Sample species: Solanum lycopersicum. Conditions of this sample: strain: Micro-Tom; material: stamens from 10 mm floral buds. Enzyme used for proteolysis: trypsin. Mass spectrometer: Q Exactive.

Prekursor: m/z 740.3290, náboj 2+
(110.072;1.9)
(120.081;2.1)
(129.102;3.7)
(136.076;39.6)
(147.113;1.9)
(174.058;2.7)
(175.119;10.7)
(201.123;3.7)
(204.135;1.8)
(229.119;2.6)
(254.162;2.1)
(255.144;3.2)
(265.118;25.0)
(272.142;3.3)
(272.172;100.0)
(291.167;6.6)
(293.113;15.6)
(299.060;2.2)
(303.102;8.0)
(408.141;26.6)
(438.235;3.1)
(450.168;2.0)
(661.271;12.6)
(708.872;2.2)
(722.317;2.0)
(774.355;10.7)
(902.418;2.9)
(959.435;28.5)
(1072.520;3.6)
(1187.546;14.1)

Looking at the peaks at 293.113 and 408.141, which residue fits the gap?
The peaks are 115.028 apart, matching aspartate (D) with residue mass 115.027.

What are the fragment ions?
136.08,Imm-Y
175.12,y1
201.12,internal DL-CO
229.12,internal DL
254.16,y2-H2O
255.14,y2-NH3
265.12,a2
272.17,y2
293.11,b2
408.14,b3
661.27,y5
774.36,y6
902.42,y7
959.44,y8
1072.52,y9
1187.55,y10

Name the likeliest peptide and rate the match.
YEDLGQLC[Carbamidomethyl]NDPR
Probability correct: 0.99